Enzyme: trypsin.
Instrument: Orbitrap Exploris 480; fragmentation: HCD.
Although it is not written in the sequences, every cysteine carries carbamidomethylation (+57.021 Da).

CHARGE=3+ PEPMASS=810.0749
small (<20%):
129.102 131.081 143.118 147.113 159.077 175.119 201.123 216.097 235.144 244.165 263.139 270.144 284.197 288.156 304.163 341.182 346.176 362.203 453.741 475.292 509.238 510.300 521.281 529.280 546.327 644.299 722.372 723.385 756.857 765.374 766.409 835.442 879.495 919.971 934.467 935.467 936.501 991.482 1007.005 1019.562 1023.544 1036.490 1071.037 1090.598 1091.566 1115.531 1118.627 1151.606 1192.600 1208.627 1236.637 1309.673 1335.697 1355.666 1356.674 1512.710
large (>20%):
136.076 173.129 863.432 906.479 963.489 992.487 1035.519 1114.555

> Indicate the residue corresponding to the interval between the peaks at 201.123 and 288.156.
The spacing comes out at 87.033. That corresponds to serine (S), residue mass 87.032.

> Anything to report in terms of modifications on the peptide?
No, none.

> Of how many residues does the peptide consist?
23 residues.

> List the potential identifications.
1. SISAGSSIPVPAGIRDFENPEER	high

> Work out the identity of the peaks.
175.119 (y1+), 304.163 (y2+), 644.299 (y5+), 765.374 (y13++), 863.432 (y15++), 919.971 (y16++), 963.489 (y17++), 1007.005 (y18++), 1035.519 (y19++), 1071.037 (y20++), 1114.555 (y21++), 201.123 (b2+), 288.156 (b3+), 1512.710 (y13-NH3+), 756.857 (y13-NH3++), 270.144 (b3-H2O+), 341.182 (b4-H2O+), 173.129 (a2+), 131.081 (int(SA-CO)), 159.077 (int(SA)), 216.097 (int(SAG))

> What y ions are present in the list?
y1, y2, y5, y13, y15, y16, y17, y18, y19, y20 and y21.